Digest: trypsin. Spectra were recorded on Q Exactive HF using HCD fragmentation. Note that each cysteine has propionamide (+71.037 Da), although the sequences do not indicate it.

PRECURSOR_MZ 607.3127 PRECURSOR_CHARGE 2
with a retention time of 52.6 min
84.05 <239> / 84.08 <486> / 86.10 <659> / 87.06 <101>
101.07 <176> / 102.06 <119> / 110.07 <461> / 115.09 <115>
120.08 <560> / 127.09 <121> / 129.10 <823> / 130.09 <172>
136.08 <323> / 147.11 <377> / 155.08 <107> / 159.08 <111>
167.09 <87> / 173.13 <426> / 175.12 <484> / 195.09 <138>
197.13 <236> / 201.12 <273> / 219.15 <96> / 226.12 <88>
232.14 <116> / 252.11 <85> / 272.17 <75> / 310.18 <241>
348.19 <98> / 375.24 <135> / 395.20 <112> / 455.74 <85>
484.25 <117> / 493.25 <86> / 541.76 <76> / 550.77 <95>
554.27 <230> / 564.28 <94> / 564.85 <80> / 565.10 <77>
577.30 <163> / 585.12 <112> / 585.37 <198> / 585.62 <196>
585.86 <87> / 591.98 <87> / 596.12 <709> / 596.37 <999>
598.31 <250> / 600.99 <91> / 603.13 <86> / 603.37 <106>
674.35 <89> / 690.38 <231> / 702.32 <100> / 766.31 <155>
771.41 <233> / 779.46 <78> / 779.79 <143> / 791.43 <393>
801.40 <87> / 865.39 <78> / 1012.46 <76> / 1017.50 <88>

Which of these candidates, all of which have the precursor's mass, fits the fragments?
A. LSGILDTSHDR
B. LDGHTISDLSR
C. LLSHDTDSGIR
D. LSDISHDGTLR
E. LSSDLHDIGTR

Choose B, LDGHTISDLSR. Count of matched b and y ions: 3 for A, 7 for B, 2 for C, 3 for D and 3 for E.

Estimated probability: 99%
Assignments: [(86.10, "imm(L/I)"), (110.07, "imm(H)"), (175.12, "y1"), (201.12, "a2"), (375.24, "y3"), (455.74, "y8-H2O++"), (484.25, "y9-H2O++"), (493.25, "y9++"), (541.76, "y10-H2O++"), (550.77, "y10++"), (577.30, "y5"), (598.31, "p-H2O++"), (690.38, "y6"), (791.43, "y7")]